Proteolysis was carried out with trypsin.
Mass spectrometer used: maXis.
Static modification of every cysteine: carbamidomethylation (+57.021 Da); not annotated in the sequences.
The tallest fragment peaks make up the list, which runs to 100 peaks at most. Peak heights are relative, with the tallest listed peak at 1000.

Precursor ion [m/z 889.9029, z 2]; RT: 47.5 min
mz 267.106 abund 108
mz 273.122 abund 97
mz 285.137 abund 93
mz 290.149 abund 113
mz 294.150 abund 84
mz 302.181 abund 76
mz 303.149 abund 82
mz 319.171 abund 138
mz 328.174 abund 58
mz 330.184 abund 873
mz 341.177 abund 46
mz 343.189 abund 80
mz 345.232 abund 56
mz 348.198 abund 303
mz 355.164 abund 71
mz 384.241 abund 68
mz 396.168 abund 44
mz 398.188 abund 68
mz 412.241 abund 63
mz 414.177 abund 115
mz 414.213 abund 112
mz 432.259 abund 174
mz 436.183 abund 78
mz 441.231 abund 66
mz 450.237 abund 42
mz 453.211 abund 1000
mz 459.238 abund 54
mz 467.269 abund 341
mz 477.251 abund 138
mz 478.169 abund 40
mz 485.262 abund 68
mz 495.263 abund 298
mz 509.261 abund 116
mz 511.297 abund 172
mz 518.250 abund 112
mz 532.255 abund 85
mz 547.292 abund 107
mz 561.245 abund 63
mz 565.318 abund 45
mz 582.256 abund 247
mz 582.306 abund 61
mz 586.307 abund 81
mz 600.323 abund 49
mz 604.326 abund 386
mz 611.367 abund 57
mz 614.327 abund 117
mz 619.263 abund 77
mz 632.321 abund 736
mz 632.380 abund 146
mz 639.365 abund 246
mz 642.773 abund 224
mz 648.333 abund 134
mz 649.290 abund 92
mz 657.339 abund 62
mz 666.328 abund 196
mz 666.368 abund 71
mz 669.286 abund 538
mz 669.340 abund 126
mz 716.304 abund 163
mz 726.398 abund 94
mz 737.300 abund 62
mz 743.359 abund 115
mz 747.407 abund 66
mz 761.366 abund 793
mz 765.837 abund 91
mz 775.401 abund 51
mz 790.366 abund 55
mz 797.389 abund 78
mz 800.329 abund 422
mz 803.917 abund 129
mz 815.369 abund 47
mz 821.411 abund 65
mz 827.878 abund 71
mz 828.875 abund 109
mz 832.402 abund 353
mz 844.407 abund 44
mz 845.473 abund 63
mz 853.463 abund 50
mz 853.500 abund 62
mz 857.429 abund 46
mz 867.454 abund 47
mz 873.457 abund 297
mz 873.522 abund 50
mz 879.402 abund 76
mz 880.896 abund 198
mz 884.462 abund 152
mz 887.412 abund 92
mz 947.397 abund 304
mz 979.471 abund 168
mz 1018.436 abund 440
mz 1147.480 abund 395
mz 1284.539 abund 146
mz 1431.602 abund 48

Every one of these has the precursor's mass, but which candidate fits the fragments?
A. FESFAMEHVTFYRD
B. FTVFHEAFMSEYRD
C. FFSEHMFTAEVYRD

Result: B, FTVFHEAFMSEYRD. b and y ions that find a matching peak: 3 for A, 19 for B and 2 for C.

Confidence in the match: firm
Fragment assignments: 273.122 [y(2)-17] | 285.137 [internal FH] | 290.149 [y(2)] | 330.184 [b(3)-18] | 348.198 [b(3)] | 396.168 [internal FHE-18] | 414.177 [internal FHE] | 436.183 [y(3)-17] | 453.211 [y(3)] | 467.269 [a(4)] | 477.251 [b(4)-18] | 495.263 [b(4)] | 582.256 [y(4)] | 604.326 [a(5)] | 632.321 [b(5)] | 642.773 [y(10)^2] | 669.286 [y(5)] | 716.304 [y(11)^2] | 743.359 [b(6)-18] | 761.366 [b(6)] | 765.837 [y(12)^2] | 800.329 [y(6)] | 832.402 [b(7)] | 880.896 [parent-18^2] | 947.397 [y(7)] | 979.471 [b(8)] | 1018.436 [y(8)] | 1147.480 [y(9)] | 1284.539 [y(10)] | 1431.602 [y(11)]